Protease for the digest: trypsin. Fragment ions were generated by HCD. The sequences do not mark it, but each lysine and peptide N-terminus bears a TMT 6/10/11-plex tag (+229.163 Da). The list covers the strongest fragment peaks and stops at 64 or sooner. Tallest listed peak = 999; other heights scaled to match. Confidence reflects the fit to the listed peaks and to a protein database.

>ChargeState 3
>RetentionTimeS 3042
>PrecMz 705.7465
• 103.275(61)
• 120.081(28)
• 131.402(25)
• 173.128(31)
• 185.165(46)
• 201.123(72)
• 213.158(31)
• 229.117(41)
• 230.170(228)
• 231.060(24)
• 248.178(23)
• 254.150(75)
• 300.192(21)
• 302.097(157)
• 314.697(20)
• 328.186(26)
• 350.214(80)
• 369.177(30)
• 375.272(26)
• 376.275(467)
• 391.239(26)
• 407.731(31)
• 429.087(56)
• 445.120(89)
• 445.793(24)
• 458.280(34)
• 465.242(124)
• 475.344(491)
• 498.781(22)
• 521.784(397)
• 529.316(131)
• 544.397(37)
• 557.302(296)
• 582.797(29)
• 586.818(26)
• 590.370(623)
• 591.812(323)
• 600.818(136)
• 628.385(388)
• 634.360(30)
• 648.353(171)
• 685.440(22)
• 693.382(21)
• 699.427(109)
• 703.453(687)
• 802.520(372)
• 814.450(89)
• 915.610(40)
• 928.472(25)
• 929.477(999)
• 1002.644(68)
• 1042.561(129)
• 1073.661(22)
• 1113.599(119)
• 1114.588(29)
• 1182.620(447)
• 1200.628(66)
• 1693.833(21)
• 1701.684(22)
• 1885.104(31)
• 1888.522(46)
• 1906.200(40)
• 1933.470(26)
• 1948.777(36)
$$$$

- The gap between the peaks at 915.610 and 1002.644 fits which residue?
  The gap is 87.034, which matches serine (S), residue mass 87.032.

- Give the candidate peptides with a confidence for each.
  #1 VEAVADDLASLVLDVK, 0.90

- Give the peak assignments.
  173.13 internal SL-CO, 185.17 internal LV-CO, 201.12 internal SL, 213.16 internal LV, 229.12 internal DL, 230.17 cleaved tag, 231.06 internal DD, 300.19 internal SLV, 302.10 internal ADD, 328.19 internal VLD, 376.28 y1, 458.28 b2, 475.34 y2, 529.32 b3, 590.37 y3, 628.39 b4, 685.44 y4-H2O, 699.43 b5, 703.45 y4, 802.52 y5, 814.45 b6, 915.61 y6, 929.48 b7, 1002.64 y7, 1042.56 b8, 1113.60 b9, 1182.62 b10-H2O, 1200.63 b10

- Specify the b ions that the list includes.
  b2, b3, b4, b5, b6, b7, b8, b9 and b10.

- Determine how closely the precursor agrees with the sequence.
  The error is -3.0 ppm, given a calculated m/z of 705.7486.